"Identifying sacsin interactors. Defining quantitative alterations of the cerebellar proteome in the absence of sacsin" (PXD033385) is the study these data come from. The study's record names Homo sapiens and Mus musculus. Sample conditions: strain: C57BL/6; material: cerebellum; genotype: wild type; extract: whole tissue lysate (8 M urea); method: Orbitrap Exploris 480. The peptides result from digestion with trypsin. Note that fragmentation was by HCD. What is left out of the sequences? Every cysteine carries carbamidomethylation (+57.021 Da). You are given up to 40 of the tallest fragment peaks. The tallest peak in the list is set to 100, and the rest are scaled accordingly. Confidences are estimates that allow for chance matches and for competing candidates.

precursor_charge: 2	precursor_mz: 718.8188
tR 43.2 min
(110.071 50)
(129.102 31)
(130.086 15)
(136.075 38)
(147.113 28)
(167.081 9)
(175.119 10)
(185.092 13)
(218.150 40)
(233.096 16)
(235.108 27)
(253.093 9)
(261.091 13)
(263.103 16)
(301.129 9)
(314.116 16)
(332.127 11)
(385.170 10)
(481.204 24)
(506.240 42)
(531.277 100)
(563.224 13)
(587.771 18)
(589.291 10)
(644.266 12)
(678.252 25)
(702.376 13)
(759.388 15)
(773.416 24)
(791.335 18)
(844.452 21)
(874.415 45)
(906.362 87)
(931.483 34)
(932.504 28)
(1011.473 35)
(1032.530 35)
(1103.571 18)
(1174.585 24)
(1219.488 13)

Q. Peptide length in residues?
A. Number of residues: 12.

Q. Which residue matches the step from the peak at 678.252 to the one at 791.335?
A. Peak-to-peak difference 113.083; matches leucine or isoleucine (L/I), residue mass 113.084.

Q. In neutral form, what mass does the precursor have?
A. M = (m/z − 1.00728) × 2 = 1435.623 Da.

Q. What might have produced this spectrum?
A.
1. DFYHDLDPSEAK [99%]

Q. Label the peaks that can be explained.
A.
- 110.071: imm. H
- 129.102: y1-H2O
- 130.086: y1-NH3
- 136.075: imm. Y
- 147.113: y1
- 167.081: internal PS-H2O
- 185.092: internal PS
- 218.150: y2
- 235.108: a2
- 253.093: internal HD
- 263.103: b2
- 301.129: internal YH
- 385.170: internal PSEA
- 481.204: internal HDLD
- 506.240: y9++
- 531.277: y5
- 563.224: b4
- 587.771: y10++
- 678.252: b5
- 759.388: y7
- 791.335: b6
- 874.415: y8
- 906.362: b7
- 1011.473: y9
- 1219.488: b10

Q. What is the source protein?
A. Heat shock 70 kDa protein 12A (Hspa12a, Q8K0U4, Mus musculus), residues 120 to 131.

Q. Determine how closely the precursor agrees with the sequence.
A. Expected m/z 718.8201; deviation -1.8 ppm.

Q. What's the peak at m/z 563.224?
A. Assignment for m/z 563.224: b4, i.e. the first 4 residues (DFYH), charge 1+.